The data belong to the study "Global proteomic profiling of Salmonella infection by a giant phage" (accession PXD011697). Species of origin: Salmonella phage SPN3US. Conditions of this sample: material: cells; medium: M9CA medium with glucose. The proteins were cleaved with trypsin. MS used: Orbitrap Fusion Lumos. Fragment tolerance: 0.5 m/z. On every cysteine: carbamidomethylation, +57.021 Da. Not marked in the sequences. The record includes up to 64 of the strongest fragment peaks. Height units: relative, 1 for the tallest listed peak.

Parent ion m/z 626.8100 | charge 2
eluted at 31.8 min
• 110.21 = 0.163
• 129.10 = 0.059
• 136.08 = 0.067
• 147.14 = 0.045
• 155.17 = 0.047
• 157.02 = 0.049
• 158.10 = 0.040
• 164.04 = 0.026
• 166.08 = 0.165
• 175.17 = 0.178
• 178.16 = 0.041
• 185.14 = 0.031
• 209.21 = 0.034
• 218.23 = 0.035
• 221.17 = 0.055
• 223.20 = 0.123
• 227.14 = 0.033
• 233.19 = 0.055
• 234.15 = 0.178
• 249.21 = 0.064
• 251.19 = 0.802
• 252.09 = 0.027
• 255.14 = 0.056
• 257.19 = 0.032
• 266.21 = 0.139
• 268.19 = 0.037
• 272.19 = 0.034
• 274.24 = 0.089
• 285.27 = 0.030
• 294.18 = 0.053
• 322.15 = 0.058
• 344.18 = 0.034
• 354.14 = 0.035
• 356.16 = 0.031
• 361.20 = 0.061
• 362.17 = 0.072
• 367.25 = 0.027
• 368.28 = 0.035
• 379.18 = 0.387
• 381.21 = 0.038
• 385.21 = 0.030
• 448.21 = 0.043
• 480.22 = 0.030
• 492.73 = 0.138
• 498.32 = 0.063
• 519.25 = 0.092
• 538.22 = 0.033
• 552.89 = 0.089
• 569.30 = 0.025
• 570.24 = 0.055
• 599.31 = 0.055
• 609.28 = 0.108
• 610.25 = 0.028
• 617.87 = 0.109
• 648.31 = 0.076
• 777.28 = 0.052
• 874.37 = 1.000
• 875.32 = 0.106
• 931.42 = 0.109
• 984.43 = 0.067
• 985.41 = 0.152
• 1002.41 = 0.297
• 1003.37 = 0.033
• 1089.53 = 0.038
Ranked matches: {"LHQPEEAAAMR": "99%"}
PTMs: none | Calculated monoisotopic mass: 1251.6030 Da | Precursor error: +1.9 ppm | Share of listed intensity explained: 66% | Backbone bonds with an ion: 6 of 10 | Precursor neutral mass: 1251.605 Da
Matched peaks: {"y1": 175.17, "y5": 519.25, "y6": 648.31, "y8": 874.37, "y9": 1002.41, "y10++": 570.24, "b2": 251.19, "b3": 379.18, "y1-H2O": 157.02, "y9-H2O": 984.43, "y9-NH3": 985.41, "y9-H2O++": 492.73, "b2-H2O": 233.19, "b2-NH3": 234.15, "b3-H2O": 361.20, "b3-NH3": 362.17, "a2": 223.20, "precursor-H2O++": 617.87, "immonium H": 110.21, "y8 isotope": 875.32, "y9 isotope": 1003.37}